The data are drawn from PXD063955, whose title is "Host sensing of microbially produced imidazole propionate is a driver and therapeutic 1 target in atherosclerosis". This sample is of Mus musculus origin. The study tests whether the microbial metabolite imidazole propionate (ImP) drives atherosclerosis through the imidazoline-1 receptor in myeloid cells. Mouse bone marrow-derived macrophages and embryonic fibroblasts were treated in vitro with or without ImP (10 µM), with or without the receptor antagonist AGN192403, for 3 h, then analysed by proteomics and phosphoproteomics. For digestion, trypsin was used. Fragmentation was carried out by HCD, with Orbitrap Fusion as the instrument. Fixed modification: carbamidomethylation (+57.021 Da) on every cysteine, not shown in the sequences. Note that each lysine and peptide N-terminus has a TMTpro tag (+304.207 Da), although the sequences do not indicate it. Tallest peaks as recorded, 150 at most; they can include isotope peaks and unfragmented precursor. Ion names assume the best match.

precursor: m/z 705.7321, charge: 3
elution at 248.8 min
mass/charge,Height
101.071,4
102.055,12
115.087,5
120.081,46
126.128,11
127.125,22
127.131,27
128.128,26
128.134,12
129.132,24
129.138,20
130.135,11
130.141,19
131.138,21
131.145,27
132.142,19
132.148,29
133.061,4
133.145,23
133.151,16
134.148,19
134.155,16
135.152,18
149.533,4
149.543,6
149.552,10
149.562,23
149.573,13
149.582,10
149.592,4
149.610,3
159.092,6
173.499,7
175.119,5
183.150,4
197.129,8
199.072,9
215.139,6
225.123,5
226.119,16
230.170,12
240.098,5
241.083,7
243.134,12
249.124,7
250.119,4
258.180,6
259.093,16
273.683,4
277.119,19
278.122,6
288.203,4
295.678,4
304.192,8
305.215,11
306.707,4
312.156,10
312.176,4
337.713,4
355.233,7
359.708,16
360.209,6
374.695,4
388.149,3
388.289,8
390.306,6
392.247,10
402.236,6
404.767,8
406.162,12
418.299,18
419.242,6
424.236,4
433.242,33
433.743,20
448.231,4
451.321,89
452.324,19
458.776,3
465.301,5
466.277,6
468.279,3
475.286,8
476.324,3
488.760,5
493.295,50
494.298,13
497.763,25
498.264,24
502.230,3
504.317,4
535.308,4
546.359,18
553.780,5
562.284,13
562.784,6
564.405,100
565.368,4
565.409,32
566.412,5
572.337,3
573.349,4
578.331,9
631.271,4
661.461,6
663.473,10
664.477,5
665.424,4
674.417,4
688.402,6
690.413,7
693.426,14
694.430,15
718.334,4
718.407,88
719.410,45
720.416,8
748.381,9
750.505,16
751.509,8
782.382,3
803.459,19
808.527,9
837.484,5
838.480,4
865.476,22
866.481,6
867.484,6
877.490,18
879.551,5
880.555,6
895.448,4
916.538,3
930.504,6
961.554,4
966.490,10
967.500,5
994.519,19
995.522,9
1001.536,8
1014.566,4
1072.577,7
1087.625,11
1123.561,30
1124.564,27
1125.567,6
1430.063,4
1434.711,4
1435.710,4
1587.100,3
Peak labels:
mz,ion
451.321,y1 +K
564.405,y2 +L
663.473,y3 +V
750.505,y4 +S
879.551,y5 +E
392.247,b1 +S
493.295,b2 +T
718.407,b4 +PQ
865.476,b5 +F
994.519,b6 +E
1123.561,b7 +E
475.286,b2-18
572.337,b3-18
1434.711,b10-18
465.301,a2
690.413,a4
837.484,a5
215.139,internal EL-28
225.123,internal EL-18
226.119,internal PQ
241.083,internal EE-18
243.134,internal EL
249.124,internal FE-28
259.093,internal EE
277.119,internal FE
388.149,internal FEE-18
406.162,internal FEE
502.230,internal PQFE
631.271,internal PQFEE
101.071,immonium Q
102.055,immonium E
120.081,immonium F
305.215,cleaved tag
126.128,reporter ion
127.125,reporter ion
127.131,reporter ion
128.128,reporter ion
128.134,reporter ion
129.132,reporter ion
129.138,reporter ion
130.135,reporter ion
130.141,reporter ion
131.138,reporter ion
131.145,reporter ion
132.142,reporter ion
132.148,reporter ion
133.145,reporter ion
133.151,reporter ion
134.148,reporter ion
134.155,reporter ion
135.152,reporter ion
278.122,internal FE+i
452.324,y1+i
494.298,b2+i
565.409,y2+i
566.412,y2+2i
664.477,y3+i
719.410,b4+i
720.416,b4+2i
751.509,y4+i
838.480,a5+i
866.481,b5+i
867.484,b5+2i
995.522,b6+i
1124.564,b7+i
1125.567,b7+2i
1435.710,b10-18+i
Possible peptides:
1. STPQFEELESVLK (0.99)
Calculated monoisotopic mass: 2114.1756 Da
Precursor error: -0.5 ppm
Matched intensity: 65%
Bond coverage: 11 of 12
Peptide ends: one end was not made by the enzyme
Order not fixed by the main ion series: P3-Q4